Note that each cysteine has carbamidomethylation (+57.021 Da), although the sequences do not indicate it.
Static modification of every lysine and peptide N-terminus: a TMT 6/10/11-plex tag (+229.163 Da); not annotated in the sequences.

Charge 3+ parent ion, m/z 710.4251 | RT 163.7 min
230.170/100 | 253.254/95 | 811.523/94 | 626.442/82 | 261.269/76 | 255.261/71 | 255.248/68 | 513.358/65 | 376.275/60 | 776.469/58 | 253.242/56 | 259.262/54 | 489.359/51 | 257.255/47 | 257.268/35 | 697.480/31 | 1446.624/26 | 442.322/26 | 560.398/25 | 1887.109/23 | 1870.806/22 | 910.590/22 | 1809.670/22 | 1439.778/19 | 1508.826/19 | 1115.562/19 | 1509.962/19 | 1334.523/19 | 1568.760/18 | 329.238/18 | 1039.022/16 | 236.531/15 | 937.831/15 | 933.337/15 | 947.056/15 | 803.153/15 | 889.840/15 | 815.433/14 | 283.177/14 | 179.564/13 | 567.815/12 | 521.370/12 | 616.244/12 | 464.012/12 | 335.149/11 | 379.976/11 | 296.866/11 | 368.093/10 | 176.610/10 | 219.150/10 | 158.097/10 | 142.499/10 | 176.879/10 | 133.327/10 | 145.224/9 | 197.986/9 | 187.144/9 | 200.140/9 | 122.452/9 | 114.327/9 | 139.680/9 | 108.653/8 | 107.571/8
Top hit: VIALAGGVDNTISEAIK
ID confidence: firm
Not ruled out: none
Monoisotopic mass: 2128.2509 Da | Share of listed intensity explained: 37% | Bond coverage: 11 of 16 | Source protein: Metallo-beta-lactamase domain-containing protein (MGAL_10B050781, A0A8B6EC04) | Protein's organism: Mytilus galloprovincialis | Precursor neutral mass: 2128.253 Da
Identified fragments: 376.275 is y1 +K, 489.359 is y2 +I, 560.398 is y3 +A, 776.469 is y5 +SE, 329.238 is b1 +V, 442.322 is b2 +I, 513.358 is b3 +A, 626.442 is b4 +L, 697.480 is b5 +A, 811.523 is b7 +GG, 910.590 is b8 +V, 230.170 is whole tag

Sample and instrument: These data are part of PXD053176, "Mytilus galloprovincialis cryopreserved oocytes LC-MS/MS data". The sample derives from Mytilus galloprovincialis. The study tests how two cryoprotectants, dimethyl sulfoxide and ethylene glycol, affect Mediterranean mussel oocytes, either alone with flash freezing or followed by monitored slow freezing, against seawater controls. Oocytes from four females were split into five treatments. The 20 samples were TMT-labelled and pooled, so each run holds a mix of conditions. The sample: material: oocytes; multiplexed conditions: seawater control, DMSO 1.5 M, ethylene glycol 1.5 M, each cryoprotectant with flash freezing or monitored slow freezing; fraction: 5. Peptides were produced with trypsin as the protease. The instrument was LTQ Orbitrap Elite.